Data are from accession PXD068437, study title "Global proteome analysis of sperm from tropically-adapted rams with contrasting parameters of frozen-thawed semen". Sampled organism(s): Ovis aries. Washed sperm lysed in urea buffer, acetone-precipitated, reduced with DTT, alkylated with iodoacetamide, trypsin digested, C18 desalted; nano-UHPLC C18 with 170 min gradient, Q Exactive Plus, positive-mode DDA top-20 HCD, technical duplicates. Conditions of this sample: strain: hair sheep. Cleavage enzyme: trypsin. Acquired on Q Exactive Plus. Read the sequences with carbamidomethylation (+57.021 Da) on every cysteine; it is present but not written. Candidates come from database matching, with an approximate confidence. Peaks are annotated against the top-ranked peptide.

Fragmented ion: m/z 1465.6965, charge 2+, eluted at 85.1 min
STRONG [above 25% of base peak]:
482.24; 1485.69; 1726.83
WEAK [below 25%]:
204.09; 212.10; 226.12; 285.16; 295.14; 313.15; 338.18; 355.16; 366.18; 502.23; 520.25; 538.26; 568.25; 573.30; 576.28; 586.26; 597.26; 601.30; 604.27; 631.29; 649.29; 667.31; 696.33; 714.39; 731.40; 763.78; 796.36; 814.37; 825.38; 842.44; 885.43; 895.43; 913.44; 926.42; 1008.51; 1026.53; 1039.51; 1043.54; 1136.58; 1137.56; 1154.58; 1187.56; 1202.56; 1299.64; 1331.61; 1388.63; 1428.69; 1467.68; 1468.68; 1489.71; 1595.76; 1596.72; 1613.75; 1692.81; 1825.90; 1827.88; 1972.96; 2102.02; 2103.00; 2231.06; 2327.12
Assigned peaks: y2 (338.18), y4 (482.24), y5 (597.26), y6 (696.33), y7 (825.38), y8 (926.42), y9 (1039.51), y10 (1202.56), y11 (1331.61), y12 (1388.63), y13 (1485.69), y14 (1613.75), y15 (1726.83), y16 (1825.90), y17 (1972.96), y18 (2102.02), y20 (2327.12), b7 (604.27), y13-H2O (1467.68), y14-NH3 (1596.72), b7-H2O (586.26), b13-H2O (1299.64), b14-NH3 (1428.69), a7 (576.28), int PGG (212.10), int PQ (226.12), int PGGT (313.15), int PQE (355.16), int PQEF (502.23), int PGGTPQ (538.26), int PQEFV (601.30), y13-H2O M+1 (1468.68)
What it could be: {"YGAPGGTPQEFVLQPGEYITEVDGSYR": "99%"}
Mass error: +0.5 ppm
Bonds covered: 17 of 26
Observed mass: 2929.378 Da
Residues the ladder does not order: Y1-T7, P8-Q9, G24-S25, Y26-R27